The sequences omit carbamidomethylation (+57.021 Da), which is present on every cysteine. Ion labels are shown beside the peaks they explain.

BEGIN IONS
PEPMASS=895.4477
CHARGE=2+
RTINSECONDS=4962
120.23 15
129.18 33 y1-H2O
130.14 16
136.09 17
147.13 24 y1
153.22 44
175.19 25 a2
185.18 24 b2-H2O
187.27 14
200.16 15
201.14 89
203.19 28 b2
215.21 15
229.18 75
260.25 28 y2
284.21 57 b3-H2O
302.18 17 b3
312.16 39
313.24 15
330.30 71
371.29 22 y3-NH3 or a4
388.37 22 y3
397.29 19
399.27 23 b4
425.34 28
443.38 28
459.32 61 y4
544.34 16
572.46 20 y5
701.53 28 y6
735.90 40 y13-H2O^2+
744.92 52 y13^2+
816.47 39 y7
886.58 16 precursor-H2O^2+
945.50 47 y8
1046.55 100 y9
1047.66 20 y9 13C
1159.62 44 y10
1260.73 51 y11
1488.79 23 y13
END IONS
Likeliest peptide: DSVPMTLTEDEIAQLK
How sure: 99%
Modified residues: none; Mass error: -0.4 ppm; Intensity explained: 62%; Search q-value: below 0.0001; Observed mass: 1788.881 Da

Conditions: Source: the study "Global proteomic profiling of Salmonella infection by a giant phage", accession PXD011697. Sample details: organism: Salmonella enterica serovar Typhimurium; material: cells; medium: M9CA medium with glucose. For digestion, trypsin was used. The peptides were measured on Orbitrap Fusion Lumos. Fragment tolerance: 0.5 m/z.